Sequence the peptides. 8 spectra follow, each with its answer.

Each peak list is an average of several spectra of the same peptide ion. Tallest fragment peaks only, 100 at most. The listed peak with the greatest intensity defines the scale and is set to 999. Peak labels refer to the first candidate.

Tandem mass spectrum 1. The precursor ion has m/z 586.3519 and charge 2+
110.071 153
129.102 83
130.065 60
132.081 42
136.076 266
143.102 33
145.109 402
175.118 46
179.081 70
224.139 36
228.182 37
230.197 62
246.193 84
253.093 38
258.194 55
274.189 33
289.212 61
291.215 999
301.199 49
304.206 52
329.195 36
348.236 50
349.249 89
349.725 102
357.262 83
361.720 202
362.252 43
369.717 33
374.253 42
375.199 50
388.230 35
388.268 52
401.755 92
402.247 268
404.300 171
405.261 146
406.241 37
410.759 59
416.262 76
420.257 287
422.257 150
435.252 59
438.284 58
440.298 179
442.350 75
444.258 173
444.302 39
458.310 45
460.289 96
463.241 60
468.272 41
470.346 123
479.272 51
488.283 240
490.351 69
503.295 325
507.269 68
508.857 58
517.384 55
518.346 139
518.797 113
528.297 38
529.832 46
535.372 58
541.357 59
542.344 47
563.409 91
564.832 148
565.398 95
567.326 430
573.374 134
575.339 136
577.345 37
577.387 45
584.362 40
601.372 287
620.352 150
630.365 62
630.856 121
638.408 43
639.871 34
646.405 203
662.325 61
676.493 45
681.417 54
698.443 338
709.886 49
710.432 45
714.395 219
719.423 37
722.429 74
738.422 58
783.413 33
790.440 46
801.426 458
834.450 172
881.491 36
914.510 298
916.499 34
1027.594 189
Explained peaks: y1+ +K[iTRAQ4plex] at 291.215; y2+ +E at 420.257; y3+ +F at 567.326; y4+ +F at 714.395; y5+ +S at 801.426; y6+ +I at 914.510; b1+ +[iTRAQ4plex]-I at 258.194; b3+ +IS at 458.310; b6+ +FFE at 881.491; y1-NH3+ at 274.189; y2-H2O+ at 402.247; y5-H2O+ at 783.413; b3-H2O+ at 440.298; a1+ at 230.197; p-H2O++ at 577.345; cleaved tag at 145.109
Best candidate: [iTRAQ4plex]-IISFFEK[iTRAQ4plex]
Estimated confidence: 0.99

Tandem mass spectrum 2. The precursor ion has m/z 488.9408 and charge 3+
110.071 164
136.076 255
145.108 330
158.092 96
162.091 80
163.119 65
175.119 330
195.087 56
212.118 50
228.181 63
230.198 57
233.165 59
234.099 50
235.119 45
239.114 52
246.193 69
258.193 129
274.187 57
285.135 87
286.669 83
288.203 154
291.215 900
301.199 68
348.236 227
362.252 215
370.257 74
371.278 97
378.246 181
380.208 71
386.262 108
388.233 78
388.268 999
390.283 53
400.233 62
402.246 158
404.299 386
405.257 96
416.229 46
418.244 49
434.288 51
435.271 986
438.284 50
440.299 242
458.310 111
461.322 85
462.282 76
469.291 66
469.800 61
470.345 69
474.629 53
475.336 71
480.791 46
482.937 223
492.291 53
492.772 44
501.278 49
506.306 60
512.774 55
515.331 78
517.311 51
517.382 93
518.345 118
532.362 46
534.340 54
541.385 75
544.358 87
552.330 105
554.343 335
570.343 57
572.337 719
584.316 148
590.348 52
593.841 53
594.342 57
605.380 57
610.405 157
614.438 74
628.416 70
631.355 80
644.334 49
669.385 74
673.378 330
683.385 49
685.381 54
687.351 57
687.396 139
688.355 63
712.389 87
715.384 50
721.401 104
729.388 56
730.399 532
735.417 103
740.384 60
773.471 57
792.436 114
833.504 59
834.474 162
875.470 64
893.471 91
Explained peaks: y1+ +R at 175.119; y2+ +I at 288.203; y3+ +F at 435.271; y4++ +H at 286.669; y5+ +T at 673.378; y6+ +G at 730.399; b1+ +[iTRAQ4plex]-L at 258.193; b2+ +I at 371.278; b3+ +S at 458.310; b5+ +NY at 735.417; b6+ +G at 792.436; y1-NH3+ at 158.092; y3-NH3+ at 418.244; y6-H2O+ at 712.389; b3-H2O+ at 440.299; b4-H2O+ at 554.343; b7-H2O+ at 875.470; a1+ at 230.198; p-H2O+++ at 482.937; imm H at 110.071; imm Y at 136.076; cleaved tag at 145.108
Best candidate: [iTRAQ4plex]-LISNYGTHFIR
Estimated confidence: 0.99

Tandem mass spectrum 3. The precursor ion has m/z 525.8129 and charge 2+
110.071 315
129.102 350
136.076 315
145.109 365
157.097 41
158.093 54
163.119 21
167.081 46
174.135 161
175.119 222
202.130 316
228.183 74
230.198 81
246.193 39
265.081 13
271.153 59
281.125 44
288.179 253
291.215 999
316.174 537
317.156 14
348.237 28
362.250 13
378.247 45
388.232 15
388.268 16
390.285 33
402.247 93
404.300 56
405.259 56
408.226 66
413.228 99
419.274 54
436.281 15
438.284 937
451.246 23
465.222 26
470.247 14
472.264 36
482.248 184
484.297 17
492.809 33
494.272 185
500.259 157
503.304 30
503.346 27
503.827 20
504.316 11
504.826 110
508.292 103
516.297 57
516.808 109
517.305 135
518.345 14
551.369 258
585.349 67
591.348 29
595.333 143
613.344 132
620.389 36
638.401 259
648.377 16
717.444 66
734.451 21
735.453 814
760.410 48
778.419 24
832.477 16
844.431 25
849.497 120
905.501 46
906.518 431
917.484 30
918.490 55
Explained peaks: y1+ +K[iTRAQ4plex] at 291.215; y2+ +F at 438.284; y3+ +I at 551.369; y4+ +S at 638.401; y5+ +P at 735.453; y6+ +N at 849.497; b1+ +[iTRAQ4plex]-G at 202.130; b2+ +N at 316.174; b3+ +P at 413.228; b4+ +S at 500.259; b5+ +I at 613.344; b6+ +F at 760.410; y4-H2O+ at 620.389; y5-H2O+ at 717.444; y6-NH3+ at 832.477; b4-H2O+ at 482.248; b5-H2O+ at 595.333; a1+ at 174.135; a2+ at 288.179; a4+ at 472.264; a5+ at 585.349; p-H2O++ at 516.808; p-NH3++ at 517.305; cleaved tag at 145.109
Best candidate: [iTRAQ4plex]-GNPSIFK[iTRAQ4plex]
Estimated confidence: 0.99

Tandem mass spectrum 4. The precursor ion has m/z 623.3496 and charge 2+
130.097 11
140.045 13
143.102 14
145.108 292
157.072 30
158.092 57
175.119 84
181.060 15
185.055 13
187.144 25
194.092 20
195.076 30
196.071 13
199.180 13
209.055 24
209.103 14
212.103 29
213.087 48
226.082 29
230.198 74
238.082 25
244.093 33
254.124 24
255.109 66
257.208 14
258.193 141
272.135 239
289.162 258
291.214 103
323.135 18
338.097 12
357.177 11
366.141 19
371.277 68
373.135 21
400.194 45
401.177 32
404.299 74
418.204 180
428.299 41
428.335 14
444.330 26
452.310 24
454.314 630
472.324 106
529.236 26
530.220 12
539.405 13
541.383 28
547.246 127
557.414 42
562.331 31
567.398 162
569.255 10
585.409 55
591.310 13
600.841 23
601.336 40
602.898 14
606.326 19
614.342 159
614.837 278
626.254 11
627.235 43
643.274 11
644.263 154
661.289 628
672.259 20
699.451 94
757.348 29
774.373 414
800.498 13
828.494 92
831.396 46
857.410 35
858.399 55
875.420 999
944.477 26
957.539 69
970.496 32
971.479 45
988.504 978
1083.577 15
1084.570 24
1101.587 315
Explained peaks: y1+ +R at 175.119; y2+ +N at 289.162; y3+ +E at 418.204; y4+ +E at 547.246; y5+ +N at 661.289; y6+ +I at 774.373; y7+ +T at 875.420; y8+ +I at 988.504; b1+ +[iTRAQ4plex]-I at 258.193; b2+ +I at 371.277; b3+ +T at 472.324; b4+ +I at 585.409; b5+ +N at 699.451; b6+ +E at 828.494; b7+ +E at 957.539; y1-NH3+ at 158.092; y2-NH3+ at 272.135; y3-H2O+ at 400.194; y3-NH3+ at 401.177; y4-H2O+ at 529.236; y4-NH3+ at 530.220; y5-H2O+ at 643.274; y5-NH3+ at 644.263; y6-NH3+ at 757.348; y7-H2O+ at 857.410; y7-NH3+ at 858.399; y8-H2O+ at 970.496; y8-NH3+ at 971.479; b3-H2O+ at 454.314; b4-H2O+ at 567.398; a1+ at 230.198; a3+ at 444.330; a4+ at 557.414; a6+ at 800.498; p-H2O++ at 614.342; p-NH3++ at 614.837; internal NE-H2O at 226.082; internal NE at 244.093; internal INE at 357.177; internal NEE at 373.135; cleaved tag at 145.108
Best candidate: [iTRAQ4plex]-IITINEENR
Estimated confidence: 0.99

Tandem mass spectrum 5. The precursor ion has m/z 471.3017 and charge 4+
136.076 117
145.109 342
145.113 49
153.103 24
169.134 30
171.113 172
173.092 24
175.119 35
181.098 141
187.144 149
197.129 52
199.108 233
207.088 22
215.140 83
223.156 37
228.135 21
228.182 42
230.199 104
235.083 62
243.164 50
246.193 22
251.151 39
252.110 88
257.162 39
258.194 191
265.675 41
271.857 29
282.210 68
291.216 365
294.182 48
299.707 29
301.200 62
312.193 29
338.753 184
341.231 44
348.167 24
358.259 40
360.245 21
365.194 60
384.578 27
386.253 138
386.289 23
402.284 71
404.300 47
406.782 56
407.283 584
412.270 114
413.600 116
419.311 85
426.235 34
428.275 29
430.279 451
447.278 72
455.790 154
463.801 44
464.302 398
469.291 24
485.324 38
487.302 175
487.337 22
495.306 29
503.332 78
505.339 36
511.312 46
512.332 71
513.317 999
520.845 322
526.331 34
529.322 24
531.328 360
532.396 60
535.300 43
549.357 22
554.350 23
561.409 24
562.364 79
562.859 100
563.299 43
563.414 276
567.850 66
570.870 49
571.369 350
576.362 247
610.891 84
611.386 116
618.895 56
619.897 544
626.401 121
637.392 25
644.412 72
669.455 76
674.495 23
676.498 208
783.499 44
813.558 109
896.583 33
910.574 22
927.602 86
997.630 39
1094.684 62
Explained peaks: y1+ +K[iTRAQ4plex] at 291.216; y2+ +K[iTRAQ4plex] at 563.414; y2++ at 282.210; y3+ +L at 676.498; y3++ at 338.753; y4+ +H at 813.558; y4++ at 407.283; y4+++ at 271.857; y5+ +N at 927.602; y5++ at 464.302; y6++ +I at 520.845; y7++ +T at 571.369; y8++ +P at 619.897; y8+++ at 413.600; b1+ +[iTRAQ4plex]-I at 258.194; b3+ +TA at 430.279; b4+ +T at 531.328; b5+ +L at 644.412; y5-NH3+ at 910.574; y5-NH3++ at 455.790; y6-NH3++ at 512.332; y7-H2O++ at 562.364; y7-NH3++ at 562.859; y8-H2O++ at 610.891; y8-NH3++ at 611.386; b2-H2O+ at 341.231; b3-H2O+ at 412.270; b4-H2O+ at 513.317; b5-H2O+ at 626.401; a1+ at 230.199; a3+ at 402.284; a4+ at 503.332; internal PT-CO at 171.113; internal TA at 173.092; internal PT-H2O at 181.098; internal TL-CO at 187.144; internal TL-H2O at 197.129; internal PT at 199.108; internal TL at 215.140; internal HL-CO at 223.156; internal IN at 228.135; internal HL at 251.151; internal NH at 252.110; internal TLP-H2O at 294.182; internal TLP at 312.193; internal INH at 365.194; internal LK[iTRAQ4plex] at 386.289; internal PTIN at 426.235; internal PTINH at 563.299; internal NHLK[iTRAQ4plex] at 637.392; cleaved tag at 145.109
Best candidate: [iTRAQ4plex]-ITATLPTINHLK[iTRAQ4plex]K[iTRAQ4plex]
Estimated confidence: 0.99
From protein: Phosphoglycerate kinase (PGK, P27362)

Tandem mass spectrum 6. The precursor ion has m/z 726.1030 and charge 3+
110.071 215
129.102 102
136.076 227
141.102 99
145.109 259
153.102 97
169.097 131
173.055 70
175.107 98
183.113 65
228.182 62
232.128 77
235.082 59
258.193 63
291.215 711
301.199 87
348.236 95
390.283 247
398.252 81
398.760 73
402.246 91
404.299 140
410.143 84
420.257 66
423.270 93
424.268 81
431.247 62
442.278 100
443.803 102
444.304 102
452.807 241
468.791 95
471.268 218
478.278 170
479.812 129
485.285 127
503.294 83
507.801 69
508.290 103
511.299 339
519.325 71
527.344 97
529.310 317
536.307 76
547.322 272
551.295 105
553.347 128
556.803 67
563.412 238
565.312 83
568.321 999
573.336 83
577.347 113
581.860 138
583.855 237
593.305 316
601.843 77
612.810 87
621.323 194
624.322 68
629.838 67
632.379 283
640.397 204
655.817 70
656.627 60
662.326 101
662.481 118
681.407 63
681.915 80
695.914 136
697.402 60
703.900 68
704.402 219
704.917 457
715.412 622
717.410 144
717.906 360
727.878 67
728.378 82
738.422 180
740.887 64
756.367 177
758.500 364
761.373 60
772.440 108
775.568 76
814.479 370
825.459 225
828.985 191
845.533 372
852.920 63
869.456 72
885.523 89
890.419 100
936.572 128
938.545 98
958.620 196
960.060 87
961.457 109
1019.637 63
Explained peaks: y1+ +K[iTRAQ4plex] at 291.215; y5+ at 758.500; y6+ +S at 845.533; y6++ at 423.270; y7+ +L at 958.620; y7++ at 479.812; y8++ +F at 553.347; y9++ +G at 581.860; y10++ +T at 632.379; y11++ +V at 681.915; y17++ at 960.060; b1+ +[iTRAQ4plex]-L at 258.193; b4+ +TTS at 547.322; b6+ +PA at 715.412; b7+ +V at 814.479; b3-H2O+ at 442.278; b4-H2O+ at 529.310; b6-H2O+ at 697.402; a4+ at 519.325; cleaved tag at 145.109
Best candidate: [iTRAQ4plex]-LTTSPAVVTGFLSPTLRK[iTRAQ4plex]
Estimated confidence: 0.99

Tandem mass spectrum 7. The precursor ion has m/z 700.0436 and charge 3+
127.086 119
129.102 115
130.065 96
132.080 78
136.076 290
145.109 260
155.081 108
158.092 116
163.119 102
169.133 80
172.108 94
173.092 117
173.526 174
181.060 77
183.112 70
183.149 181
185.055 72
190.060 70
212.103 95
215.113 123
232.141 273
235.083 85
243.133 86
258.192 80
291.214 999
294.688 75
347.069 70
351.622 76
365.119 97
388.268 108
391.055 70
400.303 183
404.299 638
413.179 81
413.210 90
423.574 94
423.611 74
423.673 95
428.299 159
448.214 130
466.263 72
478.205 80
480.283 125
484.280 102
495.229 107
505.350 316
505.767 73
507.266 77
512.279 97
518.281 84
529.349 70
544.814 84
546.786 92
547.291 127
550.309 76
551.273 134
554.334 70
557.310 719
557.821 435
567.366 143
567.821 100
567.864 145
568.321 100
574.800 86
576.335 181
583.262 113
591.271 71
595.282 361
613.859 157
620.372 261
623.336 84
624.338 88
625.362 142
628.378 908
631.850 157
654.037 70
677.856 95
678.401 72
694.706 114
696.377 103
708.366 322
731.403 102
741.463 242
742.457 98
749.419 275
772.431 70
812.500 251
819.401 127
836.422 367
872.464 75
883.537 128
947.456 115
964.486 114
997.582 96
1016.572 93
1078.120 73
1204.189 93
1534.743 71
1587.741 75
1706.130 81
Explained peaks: y2+ +GR at 232.141; y4+ +TD at 448.214; y5+ +F at 595.282; y6+ +L at 708.366; y7+ +Q at 836.422; y8+ +Q at 964.486; y9++ +H at 551.273; b1+ +[iTRAQ4plex]-L at 258.192; b3+ +GL at 428.299; b5+ +EA at 628.378; b6+ +L at 741.463; b7+ +A at 812.500; b8+ +A at 883.537; b9+ +N at 997.582; b10++ +H at 567.821; b11++ +Q at 631.850; y1-NH3+ at 158.092; y2-NH3+ at 215.113; y7-NH3+ at 819.401; y8-NH3+ at 947.456; b11-NH3++ at 623.336; a3+ at 400.303; internal HQQL at 507.266; cleaved tag at 145.109; b10++ isotope at 568.321; b6+ isotope at 742.457
Best candidate: [iTRAQ4plex]-LGLEALAANHQQLFTDGR
Estimated confidence: 0.99

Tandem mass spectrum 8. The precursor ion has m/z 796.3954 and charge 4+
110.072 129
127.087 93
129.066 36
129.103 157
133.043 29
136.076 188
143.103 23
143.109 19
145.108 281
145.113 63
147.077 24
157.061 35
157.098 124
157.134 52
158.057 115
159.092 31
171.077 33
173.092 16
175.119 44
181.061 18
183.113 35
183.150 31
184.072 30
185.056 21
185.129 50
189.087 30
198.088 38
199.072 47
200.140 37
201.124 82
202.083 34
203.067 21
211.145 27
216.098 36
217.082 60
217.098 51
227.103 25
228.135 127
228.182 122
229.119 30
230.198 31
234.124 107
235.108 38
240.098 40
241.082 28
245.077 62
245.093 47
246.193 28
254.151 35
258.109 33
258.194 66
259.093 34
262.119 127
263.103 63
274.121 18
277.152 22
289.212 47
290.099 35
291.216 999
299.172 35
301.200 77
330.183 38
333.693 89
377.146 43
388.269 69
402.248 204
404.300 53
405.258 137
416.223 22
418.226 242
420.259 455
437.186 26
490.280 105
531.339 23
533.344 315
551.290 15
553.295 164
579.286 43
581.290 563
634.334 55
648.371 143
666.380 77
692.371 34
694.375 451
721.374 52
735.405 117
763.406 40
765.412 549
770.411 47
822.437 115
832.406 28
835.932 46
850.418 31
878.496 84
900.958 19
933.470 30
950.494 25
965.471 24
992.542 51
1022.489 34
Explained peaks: y1+ +K[iTRAQ4plex] at 291.216; y2+ +E at 420.259; y3+ +I at 533.344; y4+ +D at 648.371; y5+ +S at 735.405; y6+ +S at 822.437; y7+ +Q at 950.494; y11++ at 770.411; y12++ +M at 835.932; y15++ +DEE at 1022.489; b1+ +[iTRAQ4plex]-L at 258.194; b2+ +C[Carbamidomethyl] at 418.226; b3+ +Y at 581.290; b4+ +I at 694.375; b5+ +A at 765.412; b6+ +L at 878.496; b7+ +N at 992.542; y2-H2O+ at 402.248; y7-NH3+ at 933.470; a1+ at 230.198; a3+ at 553.295; a4+ at 666.380; internal IA-CO at 157.134; internal TS-H2O at 171.077; internal SD-H2O at 185.056; internal IA at 185.129; internal TS at 189.087; internal QS-H2O at 198.088; internal SE-H2O at 199.072; internal LN-CO at 200.140; internal DI-CO at 201.124; internal SD at 203.067; internal QS at 216.098; internal SE at 217.082; internal LN at 228.135; internal DI at 229.119; internal NF-CO at 234.124; internal FD-CO at 235.108; internal EQ-H2O at 240.098; internal EE-H2O at 241.082; internal DE at 245.077; internal EQ at 258.109; internal EE at 259.093; internal NF at 262.119; internal FD at 263.103; internal YI at 277.152; internal SSD at 290.099; internal ALN at 299.172; internal NFD at 377.146; internal C[Carbamidomethyl]YI at 437.186; internal EMK[iTRAQ4plex]T at 634.334; imm C(cam) at 133.043; imm Y at 136.076; cleaved tag at 145.108
Best candidate: [iTRAQ4plex]-LC[Carbamidomethyl]YIALNFDEEMK[iTRAQ4plex]TSEQSSDIEK[iTRAQ4plex]
Estimated confidence: 0.99
From protein: Actin-1 (ACT1, Q8I4X0)

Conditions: The sample comes from Plasmodium falciparum. Fragmented using HCD.